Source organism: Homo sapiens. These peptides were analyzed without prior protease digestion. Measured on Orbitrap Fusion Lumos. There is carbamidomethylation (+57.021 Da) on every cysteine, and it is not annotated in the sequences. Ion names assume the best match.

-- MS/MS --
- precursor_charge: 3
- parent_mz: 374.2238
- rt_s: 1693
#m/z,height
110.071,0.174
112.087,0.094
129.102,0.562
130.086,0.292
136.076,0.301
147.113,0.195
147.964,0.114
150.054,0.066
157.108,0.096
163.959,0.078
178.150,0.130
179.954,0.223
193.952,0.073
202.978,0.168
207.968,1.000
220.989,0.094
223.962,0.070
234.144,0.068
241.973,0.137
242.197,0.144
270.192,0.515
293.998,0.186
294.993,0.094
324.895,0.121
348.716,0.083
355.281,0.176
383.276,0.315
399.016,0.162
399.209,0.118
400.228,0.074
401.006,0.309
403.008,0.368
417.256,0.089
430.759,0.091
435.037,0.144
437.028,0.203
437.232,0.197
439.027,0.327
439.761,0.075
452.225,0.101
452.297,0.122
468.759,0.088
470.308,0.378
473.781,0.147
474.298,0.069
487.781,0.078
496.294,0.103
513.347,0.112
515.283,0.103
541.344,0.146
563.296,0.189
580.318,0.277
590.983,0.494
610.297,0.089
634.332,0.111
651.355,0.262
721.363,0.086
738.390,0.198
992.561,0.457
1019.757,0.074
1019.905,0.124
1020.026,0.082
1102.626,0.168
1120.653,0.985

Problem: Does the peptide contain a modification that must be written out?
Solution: Negative.

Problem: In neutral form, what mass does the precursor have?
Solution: That works out to 1119.650 Da: (m/z − 1.00728) × 3.

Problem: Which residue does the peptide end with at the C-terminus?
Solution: K, lysine.

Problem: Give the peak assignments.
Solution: R-NH3 immonium 112.087 | y1-H2O 129.102 | y1-NH3 130.086 | Y immonium 136.076 | y1 147.113 | a2 242.197 | b2 270.192 | a3 355.281 | b3 383.276 | y3-NH3 400.228 | y3 417.256 | b7++ 430.759 | b4-H2O 452.297 | b4 470.308 | y8-H2O++ 473.781 | b8++ 487.781 | a5 513.347 | b5 541.344 | y4-NH3 563.296 | y4 580.318 | y5-NH3 634.332 | y5 651.355 | y6-NH3 721.363 | y6 738.390 | precursor 1120.653

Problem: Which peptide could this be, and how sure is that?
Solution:
  RLLSAYRNK (0.99)

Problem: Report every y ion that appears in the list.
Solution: y1, y3, y4, y5 and y6.

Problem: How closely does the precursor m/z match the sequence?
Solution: The calculated m/z is 374.2244, so the error is -1.5 ppm.

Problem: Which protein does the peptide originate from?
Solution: Carbohydrate sulfotransferase 14 (CHST14, Q8NCH0), residues 218 to 226.

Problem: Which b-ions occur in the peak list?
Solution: b2, b3, b4, b5, b7 and b8.